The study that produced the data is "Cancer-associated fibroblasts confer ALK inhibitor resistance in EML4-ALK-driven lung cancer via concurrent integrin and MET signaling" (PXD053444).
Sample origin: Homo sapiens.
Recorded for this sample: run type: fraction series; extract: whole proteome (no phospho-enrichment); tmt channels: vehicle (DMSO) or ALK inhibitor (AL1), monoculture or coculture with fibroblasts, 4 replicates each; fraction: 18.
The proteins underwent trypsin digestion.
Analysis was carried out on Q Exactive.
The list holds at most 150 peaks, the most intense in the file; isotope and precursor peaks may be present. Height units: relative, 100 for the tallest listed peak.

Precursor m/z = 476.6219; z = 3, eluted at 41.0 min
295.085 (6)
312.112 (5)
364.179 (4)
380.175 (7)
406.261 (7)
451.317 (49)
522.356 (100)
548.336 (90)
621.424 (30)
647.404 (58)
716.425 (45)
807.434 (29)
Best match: [TMTpro]-TAAVC[Carbamidomethyl]VAK[TMTpro]
Posterior probability: 0.99
Modifications: a TMTpro tag on the N-terminus, carbamidomethylation on C5 and a TMTpro tag on K8
Elemental formula: C50[13C]14H112N12[15N]4O17S
Error: -1.7 ppm
Intensity explained: 84%
Measured neutral mass: 1426.844 Da
Ions assigned:
- b1, 406.26
- y1, 451.32
- y2, 522.36
- b3, 548.34
- y3, 621.42
- b4, 647.40
- b5, 807.43